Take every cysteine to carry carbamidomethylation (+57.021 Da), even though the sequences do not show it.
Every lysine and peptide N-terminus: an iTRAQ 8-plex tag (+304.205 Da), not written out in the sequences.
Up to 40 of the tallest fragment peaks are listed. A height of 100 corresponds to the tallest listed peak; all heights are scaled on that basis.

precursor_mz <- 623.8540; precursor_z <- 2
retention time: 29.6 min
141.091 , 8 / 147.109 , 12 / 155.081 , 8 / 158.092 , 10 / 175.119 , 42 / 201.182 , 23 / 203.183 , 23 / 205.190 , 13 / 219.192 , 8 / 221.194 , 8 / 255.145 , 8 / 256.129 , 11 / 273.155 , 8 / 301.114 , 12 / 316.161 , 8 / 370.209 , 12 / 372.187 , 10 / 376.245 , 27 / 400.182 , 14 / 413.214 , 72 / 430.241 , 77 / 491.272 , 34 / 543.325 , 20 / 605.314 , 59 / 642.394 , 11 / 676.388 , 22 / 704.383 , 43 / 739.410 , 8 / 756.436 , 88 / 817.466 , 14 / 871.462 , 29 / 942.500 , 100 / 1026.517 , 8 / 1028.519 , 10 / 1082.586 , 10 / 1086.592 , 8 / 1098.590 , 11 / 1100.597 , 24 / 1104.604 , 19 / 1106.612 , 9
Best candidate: ADNVIPGTR (prob. 99%)
PTMs: only the fixed ones
Elemental formula: C46[13C]7H91N16[15N]O17
Cleavages seen: 6 of 8
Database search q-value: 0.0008
Neutral mass: 1245.693 Da
Residues whose order the peaks leave open: P6-T8
Identified fragments: y1 +R (175.119), y4 +PGT (430.241), y5 +I (543.325), y6 +V (642.394), y7 +N (756.436), y8 +D (871.462), b1 +A (376.245), b2 +D (491.272), b3 +N (605.314), b4 +V (704.383), b5 +I (817.466), y1-NH3 (158.092), y3-NH3 (316.161), y4-NH3 (413.214), y7-NH3 (739.410), y7-NH3^2 (370.209), a4 (676.388), PG internal (155.081), PGT internal (256.129)

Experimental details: This one is from Capra hircus. Sample conditions: strain: Anhui white goat; material: ovary; itraq mix: prepubertal and pubertal ovaries. Proteolysis was carried out with trypsin. Analysis was carried out on Q Exactive HF.